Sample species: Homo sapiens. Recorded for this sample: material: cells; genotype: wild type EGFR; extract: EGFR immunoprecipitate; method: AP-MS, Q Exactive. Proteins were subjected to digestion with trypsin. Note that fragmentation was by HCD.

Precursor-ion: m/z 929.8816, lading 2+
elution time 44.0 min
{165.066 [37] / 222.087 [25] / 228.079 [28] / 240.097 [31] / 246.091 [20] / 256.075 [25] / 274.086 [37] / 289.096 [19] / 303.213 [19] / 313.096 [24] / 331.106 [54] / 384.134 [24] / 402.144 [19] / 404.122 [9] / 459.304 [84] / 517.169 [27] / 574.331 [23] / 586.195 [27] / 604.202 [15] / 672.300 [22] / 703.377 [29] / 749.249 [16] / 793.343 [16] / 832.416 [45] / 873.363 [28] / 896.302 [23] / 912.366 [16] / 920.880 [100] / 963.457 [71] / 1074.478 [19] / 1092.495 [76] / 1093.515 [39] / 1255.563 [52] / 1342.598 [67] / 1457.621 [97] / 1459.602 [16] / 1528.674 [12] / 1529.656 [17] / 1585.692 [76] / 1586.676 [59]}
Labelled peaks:
* 303.213 = y2
* 459.304 = y4
* 574.331 = y5
* 703.377 = y6
* 832.416 = y7
* 963.457 = y8
* 1092.495 = y9
* 1255.563 = y10
* 1342.598 = y11
* 1457.621 = y12
* 1528.674 = y13
* 1585.692 = y14
* 793.343 = y14 2+
* 873.363 = y15 2+
* 274.086 = b2
* 331.106 = b3
* 402.144 = b4
* 517.169 = b5
* 604.202 = b6
* 896.302 = b8
* 1074.478 = y9-H2O
* 256.075 = b2-H2O
* 313.096 = b3-H2O
* 384.134 = b4-H2O
* 586.195 = b6-H2O
* 749.249 = b7-H2O
* 246.091 = a2
* 920.880 = prec-H2O 2+
* 289.096 = int(C[+57.0215]GA)
* 404.122 = int(C[+57.0215]GAD)
Proposed peptide: [+42.0106]-AC[+57.0215]GADSYEMEEDGVRK
Probability: 0.99
Could also be: none found
Formula: C74H115N21O31S2
Mass error: -1.2 ppm
Source protein: Epidermal growth factor receptor (EGFR, P00533)
Position in protein: 310-325
Protein's organism: Homo sapiens
Precursor neutral mass: 1857.749 Da
Residues the ladder does not order: G13-V14, R15-K16